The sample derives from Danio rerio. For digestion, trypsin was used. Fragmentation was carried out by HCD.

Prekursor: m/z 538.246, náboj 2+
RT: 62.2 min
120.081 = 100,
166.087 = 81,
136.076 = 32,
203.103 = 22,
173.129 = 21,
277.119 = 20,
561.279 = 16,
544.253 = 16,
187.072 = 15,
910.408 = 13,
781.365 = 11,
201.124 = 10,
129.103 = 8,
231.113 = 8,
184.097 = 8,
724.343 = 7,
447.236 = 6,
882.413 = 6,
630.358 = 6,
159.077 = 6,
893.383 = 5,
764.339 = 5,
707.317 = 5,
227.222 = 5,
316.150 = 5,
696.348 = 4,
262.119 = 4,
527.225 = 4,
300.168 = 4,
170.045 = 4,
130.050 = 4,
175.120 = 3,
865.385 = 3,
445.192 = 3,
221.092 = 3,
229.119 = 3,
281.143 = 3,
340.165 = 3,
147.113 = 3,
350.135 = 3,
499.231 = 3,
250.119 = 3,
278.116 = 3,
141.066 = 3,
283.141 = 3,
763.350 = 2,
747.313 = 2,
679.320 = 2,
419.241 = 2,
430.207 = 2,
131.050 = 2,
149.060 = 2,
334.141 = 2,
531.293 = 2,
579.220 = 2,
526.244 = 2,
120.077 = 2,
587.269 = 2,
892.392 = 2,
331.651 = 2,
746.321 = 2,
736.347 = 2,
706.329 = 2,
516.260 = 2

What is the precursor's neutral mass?
Neutral mass: 1074.477 Da; formula: (m/z − 1.00728) × 2.

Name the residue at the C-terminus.
F, that is, phenylalanine.

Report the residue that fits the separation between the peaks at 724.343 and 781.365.
The difference is 57.022, which corresponds to glycine (G), residue mass 57.021.

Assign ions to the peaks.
{"166.087": "y1", "300.168": "b3", "447.236": "b4", "561.279": "b5", "281.143": "b5++", "724.343": "b6", "781.365": "b7", "910.408": "b8", "277.119": "y2-H2O", "334.141": "y3-H2O", "283.141": "b3-NH3", "430.207": "b4-NH3", "544.253": "b5-NH3", "706.329": "b6-H2O", "707.317": "b6-NH3", "763.350": "b7-H2O", "764.339": "b7-NH3", "892.392": "b8-H2O", "893.383": "b8-NH3", "419.241": "a4", "696.348": "a6", "882.413": "a8", "159.077": "GE-CO internal", "187.072": "GE internal", "221.092": "YG internal", "250.119": "NY-CO internal", "262.119": "NF internal", "278.116": "NY internal", "350.135": "YGE internal", "120.081": "F immonium", "136.076": "Y immonium"}

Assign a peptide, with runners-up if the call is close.
KGNFNYGEF
Confidence in the match: high, 99%
Could also be: none close

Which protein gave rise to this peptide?
Myosin regulatory light polypeptide 9b (myl9b, Q6NVA6), residues 151 to 159.

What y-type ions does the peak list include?
y1.

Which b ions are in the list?
b3, b4, b5, b6, b7 and b8.

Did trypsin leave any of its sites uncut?
1 altogether: after K1.